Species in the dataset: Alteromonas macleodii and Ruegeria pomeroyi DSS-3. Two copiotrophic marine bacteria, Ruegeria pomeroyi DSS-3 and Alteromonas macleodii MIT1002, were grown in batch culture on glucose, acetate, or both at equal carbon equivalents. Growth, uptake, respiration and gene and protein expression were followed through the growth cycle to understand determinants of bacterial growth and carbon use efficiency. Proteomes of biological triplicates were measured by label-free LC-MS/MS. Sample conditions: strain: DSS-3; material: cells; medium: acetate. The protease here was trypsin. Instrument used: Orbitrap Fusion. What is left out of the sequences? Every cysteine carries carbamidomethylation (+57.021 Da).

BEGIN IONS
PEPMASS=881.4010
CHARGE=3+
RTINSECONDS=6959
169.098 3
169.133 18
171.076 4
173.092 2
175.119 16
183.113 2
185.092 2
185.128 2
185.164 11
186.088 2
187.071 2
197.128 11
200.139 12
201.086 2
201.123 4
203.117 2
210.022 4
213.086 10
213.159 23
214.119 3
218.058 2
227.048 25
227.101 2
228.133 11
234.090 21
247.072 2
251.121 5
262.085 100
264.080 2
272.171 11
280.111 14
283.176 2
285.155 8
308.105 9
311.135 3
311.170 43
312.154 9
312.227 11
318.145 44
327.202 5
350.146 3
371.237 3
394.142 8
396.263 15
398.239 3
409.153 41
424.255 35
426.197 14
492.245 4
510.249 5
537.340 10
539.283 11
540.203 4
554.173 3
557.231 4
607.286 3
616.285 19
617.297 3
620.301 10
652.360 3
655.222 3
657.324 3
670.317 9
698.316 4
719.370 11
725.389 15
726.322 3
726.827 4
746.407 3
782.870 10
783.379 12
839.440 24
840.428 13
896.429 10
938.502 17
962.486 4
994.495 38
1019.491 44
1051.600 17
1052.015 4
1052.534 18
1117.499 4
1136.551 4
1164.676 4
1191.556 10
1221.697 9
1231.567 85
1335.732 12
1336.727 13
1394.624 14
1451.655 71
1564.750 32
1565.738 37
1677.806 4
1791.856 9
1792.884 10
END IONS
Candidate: TCFMDPVNIIGYPDHYVQSTER - 0.99
Modifications: only the fixed ones
Calculated monoisotopic mass: 2641.1941 Da
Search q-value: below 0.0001
Protein's organism: Ruegeria pomeroyi
Peaks accounted for: 169.133 int PV-CO, 175.119 y1, 185.092 int DP-CO, 197.128 int PV, 200.139 int NI-CO, 213.086 int DP, 214.119 int VN, 228.133 int NI, 234.090 a2, 262.085 b2, 280.111 int CF-CO, 308.105 int CF, 311.170 int PVN, 312.154 int DPV, 318.145 int GYP, 327.202 int VNI, 350.146 int PDH, 394.142 int FMD, 398.239 int NIIG, 409.153 b3, 424.255 int PVNI, 426.197 int DPVN, 492.245 y4, 510.249 y8++, 537.340 int PVNII, 540.203 b4, 554.173 int CFMD, 607.286 y10-H2O++, 616.285 y10++, 620.301 y5, 655.222 b5, 719.370 y6, 726.322 y12++, 726.827 y12++ 13C, 782.870 y13++, 783.379 y13++ 13C, 896.429 y15++, 994.495 y17++, 1019.491 y8, 1052.015 y18++, 1117.499 y9-NH3, 1191.556 b10, 1231.567 y10, 1394.624 y11, 1451.655 y12, 1564.750 y13, 1677.806 y14, 1791.856 y15
Likely also present: VIVLNGLLVNPAGEVPR (2+), giving 213.159 b2, 272.171 y2, 312.227 b3, 371.237 y3, 839.440 y8, 938.502 y9, 1164.676 y11, 1221.697 y12, 1335.732 y13